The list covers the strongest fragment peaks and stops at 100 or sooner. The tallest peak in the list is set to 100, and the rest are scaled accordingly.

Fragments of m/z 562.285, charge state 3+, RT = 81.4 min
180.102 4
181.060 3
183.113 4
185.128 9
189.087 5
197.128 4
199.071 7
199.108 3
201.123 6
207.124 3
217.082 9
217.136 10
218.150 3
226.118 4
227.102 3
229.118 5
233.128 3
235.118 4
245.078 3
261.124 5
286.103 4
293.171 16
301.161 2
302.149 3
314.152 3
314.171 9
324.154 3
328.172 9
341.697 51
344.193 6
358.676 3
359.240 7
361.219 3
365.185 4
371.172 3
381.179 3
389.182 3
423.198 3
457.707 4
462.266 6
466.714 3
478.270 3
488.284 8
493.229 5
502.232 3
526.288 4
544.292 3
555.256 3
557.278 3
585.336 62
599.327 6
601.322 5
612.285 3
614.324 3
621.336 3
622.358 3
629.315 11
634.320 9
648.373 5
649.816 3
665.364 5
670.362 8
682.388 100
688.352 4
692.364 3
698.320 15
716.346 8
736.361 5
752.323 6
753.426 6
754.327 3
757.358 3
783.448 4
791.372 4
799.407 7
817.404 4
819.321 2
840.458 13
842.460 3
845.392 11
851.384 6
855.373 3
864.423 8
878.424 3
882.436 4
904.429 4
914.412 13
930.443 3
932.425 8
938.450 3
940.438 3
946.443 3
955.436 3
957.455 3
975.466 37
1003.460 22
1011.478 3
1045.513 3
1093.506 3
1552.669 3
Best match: GNRPGFSESAPPELAR
Confidence: near certain, 99%
Backbone bonds with an ion: 9 of 15 | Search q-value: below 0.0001 | Protein match: D-aminoacyl-tRNA deacylase (dtd, Q8KBF6) | Protein positions: 88-103 | Observed mass: 1683.833 Da
Ion assignments: internal SE-CO at 189.087; internal SE-H2O at 199.071; internal PE-CO at 199.108; internal SE at 217.082; internal PE at 227.102; y5++ at 293.171; internal PGF at 302.149; internal PPE at 324.154; b3+ at 328.172; y6++ at 341.697; b7++ at 358.676; y3+ at 359.240; internal PGFS at 389.182; b8++ at 423.198; b9-H2O++ at 457.707; b9++ at 466.714; y4+ at 488.284; b10-H2O++ at 493.229; b10++ at 502.232; y5+ at 585.336; a6+ at 601.322; b6-NH3+ at 612.285; b6+ at 629.315; y6-NH3+ at 665.364; y6+ at 682.388; a7+ at 688.352; b7+ at 716.346; y7+ at 753.426; y8+ at 840.458; b8+ at 845.392; a9+ at 904.429; b9-H2O+ at 914.412; b9+ at 932.425; a10+ at 975.466; b10+ at 1003.460
Likely interfering peptide: IAELPGYSM[Oxidation]K (2+, m/z 562.78): b2+ at 185.128; b3+ at 314.171; y3+ at 381.179; y6+ at 698.320; y8+ at 940.438; y9+ at 1011.478

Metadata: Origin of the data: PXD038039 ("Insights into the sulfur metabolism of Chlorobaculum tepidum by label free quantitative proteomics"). Origin (species): Chlorobaculum tepidum TLS. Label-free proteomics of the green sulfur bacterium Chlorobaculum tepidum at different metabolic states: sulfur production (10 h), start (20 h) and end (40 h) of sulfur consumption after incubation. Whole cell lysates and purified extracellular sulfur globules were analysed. The sample: material: whole cell lysate; time: 20 hours post incubation. Digest: trypsin. Fragmentation mode: HCD.